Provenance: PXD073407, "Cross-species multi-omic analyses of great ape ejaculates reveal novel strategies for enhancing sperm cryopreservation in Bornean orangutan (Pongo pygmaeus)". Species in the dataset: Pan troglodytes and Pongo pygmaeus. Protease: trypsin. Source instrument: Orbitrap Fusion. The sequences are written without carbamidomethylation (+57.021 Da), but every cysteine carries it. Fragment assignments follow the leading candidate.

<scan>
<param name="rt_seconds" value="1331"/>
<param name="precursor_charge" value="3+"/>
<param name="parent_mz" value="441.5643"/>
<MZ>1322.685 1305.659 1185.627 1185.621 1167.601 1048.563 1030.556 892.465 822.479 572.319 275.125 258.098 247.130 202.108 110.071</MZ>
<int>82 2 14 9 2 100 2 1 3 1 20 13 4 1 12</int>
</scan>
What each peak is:
- 1048.56: y9+
- 1185.62: y10+ +H
- 275.13: b2+ +HH
- 1030.56: y9-H2O+
- 1167.60: y10-H2O+
- 247.13: a2+
- 1322.69: precursor+
- 110.07: imm. H
ID: HHPEHLSGRPR 90%
Modifications: none | Calculated monoisotopic mass: 1321.6752 Da | Mass error: -3.1 ppm | Bonds covered: 2 of 10 | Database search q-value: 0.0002 | Observed mass: 1321.671 Da